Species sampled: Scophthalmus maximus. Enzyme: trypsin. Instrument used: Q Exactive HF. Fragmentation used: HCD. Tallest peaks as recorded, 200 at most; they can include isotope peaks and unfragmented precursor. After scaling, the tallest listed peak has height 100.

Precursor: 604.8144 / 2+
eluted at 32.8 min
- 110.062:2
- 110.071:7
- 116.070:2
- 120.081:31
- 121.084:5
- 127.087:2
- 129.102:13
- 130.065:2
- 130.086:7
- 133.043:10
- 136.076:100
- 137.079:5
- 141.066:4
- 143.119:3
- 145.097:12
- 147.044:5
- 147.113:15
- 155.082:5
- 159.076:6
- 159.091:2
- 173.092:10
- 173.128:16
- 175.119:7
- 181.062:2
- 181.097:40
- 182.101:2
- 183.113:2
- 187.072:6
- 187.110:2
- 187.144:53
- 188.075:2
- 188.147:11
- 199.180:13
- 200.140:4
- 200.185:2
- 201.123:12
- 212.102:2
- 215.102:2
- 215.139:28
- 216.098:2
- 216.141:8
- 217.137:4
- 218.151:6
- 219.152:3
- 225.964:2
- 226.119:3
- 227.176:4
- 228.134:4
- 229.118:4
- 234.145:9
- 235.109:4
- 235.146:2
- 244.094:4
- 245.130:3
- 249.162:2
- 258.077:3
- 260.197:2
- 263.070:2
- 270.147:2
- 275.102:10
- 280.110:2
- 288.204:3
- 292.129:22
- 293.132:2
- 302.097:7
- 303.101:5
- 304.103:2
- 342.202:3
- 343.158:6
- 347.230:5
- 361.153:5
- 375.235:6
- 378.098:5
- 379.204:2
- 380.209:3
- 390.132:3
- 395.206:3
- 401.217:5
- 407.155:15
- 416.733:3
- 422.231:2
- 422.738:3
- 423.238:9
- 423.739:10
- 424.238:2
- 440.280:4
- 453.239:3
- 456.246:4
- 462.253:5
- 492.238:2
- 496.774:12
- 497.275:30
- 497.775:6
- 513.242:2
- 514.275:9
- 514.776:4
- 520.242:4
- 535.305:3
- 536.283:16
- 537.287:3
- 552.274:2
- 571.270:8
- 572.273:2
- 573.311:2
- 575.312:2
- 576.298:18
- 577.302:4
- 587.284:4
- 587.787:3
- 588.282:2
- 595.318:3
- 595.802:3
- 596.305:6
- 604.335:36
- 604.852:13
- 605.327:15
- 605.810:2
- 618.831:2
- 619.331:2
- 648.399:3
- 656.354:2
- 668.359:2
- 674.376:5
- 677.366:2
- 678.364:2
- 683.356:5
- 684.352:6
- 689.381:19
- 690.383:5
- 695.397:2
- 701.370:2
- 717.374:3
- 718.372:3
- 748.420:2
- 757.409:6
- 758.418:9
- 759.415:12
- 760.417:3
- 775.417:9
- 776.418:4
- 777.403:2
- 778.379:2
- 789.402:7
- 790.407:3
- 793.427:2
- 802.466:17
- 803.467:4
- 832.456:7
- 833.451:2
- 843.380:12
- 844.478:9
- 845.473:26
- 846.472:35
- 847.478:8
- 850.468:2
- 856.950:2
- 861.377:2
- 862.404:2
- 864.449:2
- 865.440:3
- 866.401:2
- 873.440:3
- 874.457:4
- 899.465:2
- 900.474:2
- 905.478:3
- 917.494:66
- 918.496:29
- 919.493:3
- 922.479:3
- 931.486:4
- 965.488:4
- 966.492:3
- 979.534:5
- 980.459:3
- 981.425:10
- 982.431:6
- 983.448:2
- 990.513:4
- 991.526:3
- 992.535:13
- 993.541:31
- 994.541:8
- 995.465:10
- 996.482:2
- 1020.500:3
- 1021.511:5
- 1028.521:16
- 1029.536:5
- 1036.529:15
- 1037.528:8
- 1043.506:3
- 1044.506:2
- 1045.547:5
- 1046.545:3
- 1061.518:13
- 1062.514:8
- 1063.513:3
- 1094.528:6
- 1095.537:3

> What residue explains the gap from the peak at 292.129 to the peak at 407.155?
The observed gap, 115.026, agrees with the residue mass of aspartate (D), 115.027.

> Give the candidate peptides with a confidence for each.
YQDLINDISK
Conf.: 0.99

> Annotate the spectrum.
129.102: y1-18, 130.086: y1-17, 136.076: Y immonium, 137.079: Y immonium 13C, 147.113: y1, 234.145: y2, 275.102: b2-17, 292.129: b2, 293.132: b2 13C, 342.202: int(DLI), 343.158: int(IND), 347.230: y3, 390.132: b3-17, 407.155: b3, 456.246: int(DLIN), 462.253: y4, 514.275: y9-18(2+), 514.776: y9-18(2+) 13C, 520.242: b4, 576.298: y5, 577.302: y5 13C, 595.802: precursor-18(2+), 689.381: y6, 690.383: y6 13C, 802.466: y7, 803.467: y7 13C, 917.494: y8, 918.496: y8 13C, 919.493: y8 13C2, 1028.521: y9-17, 1045.547: y9, 1046.545: y9 13C